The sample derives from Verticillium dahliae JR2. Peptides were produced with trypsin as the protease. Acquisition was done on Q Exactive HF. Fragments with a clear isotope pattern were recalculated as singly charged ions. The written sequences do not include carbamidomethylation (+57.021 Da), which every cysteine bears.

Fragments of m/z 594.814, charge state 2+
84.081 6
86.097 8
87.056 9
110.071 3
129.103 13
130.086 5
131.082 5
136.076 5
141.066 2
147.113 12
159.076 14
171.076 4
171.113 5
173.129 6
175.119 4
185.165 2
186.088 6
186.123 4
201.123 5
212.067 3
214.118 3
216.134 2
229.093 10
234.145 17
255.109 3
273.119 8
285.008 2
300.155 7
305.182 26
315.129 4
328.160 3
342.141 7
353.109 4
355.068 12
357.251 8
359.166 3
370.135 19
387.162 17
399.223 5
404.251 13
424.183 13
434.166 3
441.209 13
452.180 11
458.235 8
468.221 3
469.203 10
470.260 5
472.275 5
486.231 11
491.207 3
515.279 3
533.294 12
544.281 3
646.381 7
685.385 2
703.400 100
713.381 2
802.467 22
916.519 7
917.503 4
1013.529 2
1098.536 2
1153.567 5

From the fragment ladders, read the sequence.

Precursor: m/z 594.814; charge: 2+; neutral mass: 1187.613 Da.

Stepping through the y ions from the C-terminus, beginning from water plus a proton (19.018):
y1 147.113: +128.095 = K
y2 234.145: +87.032 = S
y3 305.182: +71.037 = A
y4 404.251: +99.069 = V
y5 533.294: +129.043 = E
y6 646.381: +113.087 = L/I
y7 703.400: +57.019 = G
y8 802.467: +99.067 = V
y9 916.519: +114.052 = N
Beyond the last y ion, up to the whole peptide (MH+): 272.10 = a stretch that the mass alone does not identify

b series, read from the N-terminus, starting from a proton (1.007):
b2 159.076: +158.069 = perhaps A + S, or G + T (order unknown)
b3 273.119: +114.043 = N
b4 387.162: +114.043 = N
b5 486.231: +99.069 = V

The steps fix <gap 158.069>NNVGLEVASK, where a mass stands for residues that they leave open. Any L could be I.

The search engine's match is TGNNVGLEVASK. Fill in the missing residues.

158.069: TG, 158.069 by calculation
Whole peptide: calculated 1187.615 Da, measured 1187.613.

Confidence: 0.99
Marked peaks:
mz,ion
147.113,y1+
234.145,y2+
305.182,y3+
404.251,y4+
533.294,y5+
646.381,y6+
703.400,y7+
802.467,y8+
916.519,y9+
159.076,b2+
273.119,b3+
387.162,b4+
486.231,b5+
129.103,y1-H2O+
130.086,y1-NH3+
216.134,y2-H2O+
515.279,y5-H2O+
685.385,y7-H2O+
1013.529,y10-NH3+
141.066,b2-H2O+
255.109,b3-H2O+
370.135,b4-NH3+
468.221,b5-H2O+
469.203,b5-NH3+
131.082,a2+
359.166,a4+
458.235,a5+
171.113,internal-GL
186.123,internal-NV-CO
214.118,internal-NV
229.093,internal-NN
300.155,internal-GLE
328.160,internal-NNV
399.223,internal-VGLE
84.081,imm. K-NH3
86.097,imm. L/I
87.056,imm. N